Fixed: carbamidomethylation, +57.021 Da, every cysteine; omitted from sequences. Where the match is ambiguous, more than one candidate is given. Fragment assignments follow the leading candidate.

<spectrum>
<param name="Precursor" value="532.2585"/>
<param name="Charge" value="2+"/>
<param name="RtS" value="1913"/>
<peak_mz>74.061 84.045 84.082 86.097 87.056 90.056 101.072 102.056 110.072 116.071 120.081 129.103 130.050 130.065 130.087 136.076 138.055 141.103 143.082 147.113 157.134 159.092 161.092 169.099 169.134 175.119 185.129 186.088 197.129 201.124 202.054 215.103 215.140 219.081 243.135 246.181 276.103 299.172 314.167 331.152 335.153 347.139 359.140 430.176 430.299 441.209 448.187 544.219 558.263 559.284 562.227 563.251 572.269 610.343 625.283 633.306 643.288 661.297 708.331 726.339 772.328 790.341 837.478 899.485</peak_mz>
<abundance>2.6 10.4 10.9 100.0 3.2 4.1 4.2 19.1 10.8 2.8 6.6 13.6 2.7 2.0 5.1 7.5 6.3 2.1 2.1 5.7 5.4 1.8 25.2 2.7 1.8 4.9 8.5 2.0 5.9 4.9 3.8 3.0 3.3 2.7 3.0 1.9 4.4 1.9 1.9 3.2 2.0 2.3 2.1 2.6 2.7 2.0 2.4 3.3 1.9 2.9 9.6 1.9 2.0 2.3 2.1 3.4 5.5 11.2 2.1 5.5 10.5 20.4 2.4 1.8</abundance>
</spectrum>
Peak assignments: y1 +A (90.056) | y2 +A (161.092) | b2 +AM(ox) (219.081) | b3 +G (276.103) | b4 +A (347.139) | b5 +T (448.187) | b7 +GG (562.227) | b8 +V (661.297) | b9 +E (790.341) | y2-H2O (143.082) | b5-H2O (430.176) | b6-CH4SO (441.209) | b7-H2O (544.219) | b8-H2O (643.288) | b9-CH4SO (726.339) | b9-H2O (772.328) | a8 (633.306) | int(IA-CO) (157.134) | int(IA) (185.129) | int(EI-CO) (215.140) | int(EI) (243.135) | imm. T (74.061) | imm. E-H2O (84.045) | imm. L/I (86.097) | imm. E (102.056)
Best candidate: AM(ox)GATGGVEIAA [0.99]
Elemental formula: C43H74N12O17S | Backbone bonds with an ion: 9 of 11 | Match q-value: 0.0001 | Species: Gibberella zeae | Residues whose order the peaks leave open: A1-M2

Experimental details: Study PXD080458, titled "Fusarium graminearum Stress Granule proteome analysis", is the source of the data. The sample is from Fusarium graminearum. Experimental condition: extract: stress granule-enriched fraction. The proteins had been digested by trypsin. The mass spectrometer used for acquisition was Q Exactive.